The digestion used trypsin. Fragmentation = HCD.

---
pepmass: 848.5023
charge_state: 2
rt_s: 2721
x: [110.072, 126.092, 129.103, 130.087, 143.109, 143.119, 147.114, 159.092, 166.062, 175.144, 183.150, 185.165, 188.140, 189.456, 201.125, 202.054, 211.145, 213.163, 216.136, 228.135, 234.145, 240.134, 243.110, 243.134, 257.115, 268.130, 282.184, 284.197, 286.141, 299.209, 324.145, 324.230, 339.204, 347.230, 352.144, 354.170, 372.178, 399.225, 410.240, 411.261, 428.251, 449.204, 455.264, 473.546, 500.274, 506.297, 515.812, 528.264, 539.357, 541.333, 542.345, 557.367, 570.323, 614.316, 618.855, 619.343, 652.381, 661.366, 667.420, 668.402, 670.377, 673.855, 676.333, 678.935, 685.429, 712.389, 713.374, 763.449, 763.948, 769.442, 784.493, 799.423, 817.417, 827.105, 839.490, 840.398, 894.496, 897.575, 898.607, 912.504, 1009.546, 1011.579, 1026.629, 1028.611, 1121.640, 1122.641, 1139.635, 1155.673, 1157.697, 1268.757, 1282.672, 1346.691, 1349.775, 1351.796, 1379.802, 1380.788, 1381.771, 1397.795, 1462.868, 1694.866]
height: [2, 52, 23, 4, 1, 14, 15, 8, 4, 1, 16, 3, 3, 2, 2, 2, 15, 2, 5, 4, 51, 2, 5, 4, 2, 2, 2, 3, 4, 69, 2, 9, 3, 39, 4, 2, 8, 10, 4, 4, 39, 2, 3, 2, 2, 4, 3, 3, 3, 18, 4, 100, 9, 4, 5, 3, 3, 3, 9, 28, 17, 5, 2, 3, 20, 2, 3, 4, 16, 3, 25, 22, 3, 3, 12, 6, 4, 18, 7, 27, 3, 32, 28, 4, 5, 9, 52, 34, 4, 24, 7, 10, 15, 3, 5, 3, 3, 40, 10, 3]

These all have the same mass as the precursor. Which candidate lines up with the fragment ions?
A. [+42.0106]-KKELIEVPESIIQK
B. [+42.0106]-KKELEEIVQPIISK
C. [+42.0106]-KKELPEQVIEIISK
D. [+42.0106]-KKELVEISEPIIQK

(B)
b and y ions with a match: 8 for A, 25 for B, 13 for C and 9 for D.

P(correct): 98%
Peaks accounted for:
147.11	y1
234.15	y2
347.23	y3
557.37	y5
685.43	y6
784.49	y7
897.58	y8
1026.63	y9
1155.67	y10
1268.76	y11
1397.80	y12
763.45	y13++
299.21	b2
428.25	b3
541.33	b4
670.38	b5
799.42	b6
912.50	b7
1011.58	b8
506.30	b8++
1139.64	b9
570.32	b9++
618.86	b10++
1349.78	b11
1462.87	b12
129.10	y1-H2O
130.09	y1-NH3
216.14	y2-H2O
539.36	y5-H2O
667.42	y6-H2O
668.40	y6-NH3
1379.80	y12-H2O
282.18	b2-NH3
410.24	b3-H2O
894.50	b7-H2O
1121.64	b9-H2O
143.12	a1
839.49	prec-H2O++
183.15	int PI-CO
185.17	int IV-CO
201.13	int IS
211.15	int PI
213.16	int IV
228.14	int VQ
243.13	int EL
324.23	int PII
339.20	int QPI
354.17	int ELE-H2O
372.18	int ELE
411.26	int PIIS
500.27	int KELE